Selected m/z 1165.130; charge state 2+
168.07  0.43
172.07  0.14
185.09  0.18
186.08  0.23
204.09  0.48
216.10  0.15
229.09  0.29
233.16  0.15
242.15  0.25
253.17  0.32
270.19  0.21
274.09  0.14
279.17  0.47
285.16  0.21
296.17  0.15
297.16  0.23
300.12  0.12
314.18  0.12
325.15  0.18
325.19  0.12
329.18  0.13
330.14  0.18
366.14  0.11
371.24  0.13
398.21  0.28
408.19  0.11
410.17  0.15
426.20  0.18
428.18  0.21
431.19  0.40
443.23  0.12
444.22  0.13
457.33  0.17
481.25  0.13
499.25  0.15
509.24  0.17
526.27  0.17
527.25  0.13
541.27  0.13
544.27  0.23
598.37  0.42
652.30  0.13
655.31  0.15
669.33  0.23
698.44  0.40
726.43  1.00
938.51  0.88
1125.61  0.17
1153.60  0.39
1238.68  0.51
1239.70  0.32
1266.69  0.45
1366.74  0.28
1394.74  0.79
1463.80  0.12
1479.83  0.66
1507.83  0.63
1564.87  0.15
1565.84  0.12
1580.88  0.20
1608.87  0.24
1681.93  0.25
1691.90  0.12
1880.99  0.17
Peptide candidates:
  LRTLNQPDSQLQLTTGNGLFL, secure, 99%
Mods: none
Calculated mass: 2328.2438 Da
Residues whose order the peaks leave open: L1-R2, L4-N5, P7-D8, S9-Q10, T15-N17, G18-L19, F20-L21
Marked peaks:
168.07  0.43 (n/a)
172.07  0.14 (n/a)
185.09  0.18 (n/a)
186.08  0.23 (n/a)
204.09  0.48 (n/a)
216.10  0.15 (n/a)
229.09  0.29 (int. GNG)
233.16  0.15 (n/a)
242.15  0.25 (n/a)
253.17  0.32 (b2-NH3)
270.19  0.21 (b2)
274.09  0.14 (n/a)
279.17  0.47 (y2)
285.16  0.21 (int. NGL)
296.17  0.15 (n/a)
297.16  0.23 (n/a)
300.12  0.12 (int. PDS)
314.18  0.12 (n/a)
325.15  0.18 (n/a)
325.19  0.12 (n/a)
329.18  0.13 (int. TLN)
330.14  0.18 (int. TGNG)
366.14  0.11 (n/a)
371.24  0.13 (b3)
398.21  0.28 (n/a)
408.19  0.11 (n/a)
410.17  0.15 (n/a)
426.20  0.18 (n/a)
428.18  0.21 (int. QPDS)
431.19  0.40 (n/a)
443.23  0.12 (n/a)
444.22  0.13 (n/a)
457.33  0.17 (n/a)
481.25  0.13 (n/a)
499.25  0.15 (n/a)
509.24  0.17 (n/a)
526.27  0.17 (n/a)
527.25  0.13 (n/a)
541.27  0.13 (int. PDSQL)
544.27  0.23 (n/a)
598.37  0.42 (b5)
652.30  0.13 (n/a)
655.31  0.15 (n/a)
669.33  0.23 (int. PDSQLQ)
698.44  0.40 (n/a)
726.43  1.00 (b6)
938.51  0.88 (b8)
1125.61  0.17 (a10)
1153.60  0.39 (b10)
1238.68  0.51 (a11)
1239.70  0.32 (n/a)
1266.69  0.45 (b11)
1366.74  0.28 (n/a)
1394.74  0.79 (b12)
1463.80  0.12 (n/a)
1479.83  0.66 (a13)
1507.83  0.63 (b13)
1564.87  0.15 (n/a)
1565.84  0.12 (n/a)
1580.88  0.20 (a14)
1608.87  0.24 (b14)
1681.93  0.25 (n/a)
1691.90  0.12 (b15-H2O)
1880.99  0.17 (b17)

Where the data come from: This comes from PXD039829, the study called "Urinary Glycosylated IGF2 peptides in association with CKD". The analysed material came from Homo sapiens. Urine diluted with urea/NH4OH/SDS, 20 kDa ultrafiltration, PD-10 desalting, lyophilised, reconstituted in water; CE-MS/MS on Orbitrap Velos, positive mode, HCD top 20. Experimental condition: material: urine; method: CE-MS/MS, Orbitrap Velos, positive mode, HCD. The peptides were measured without protease digestion.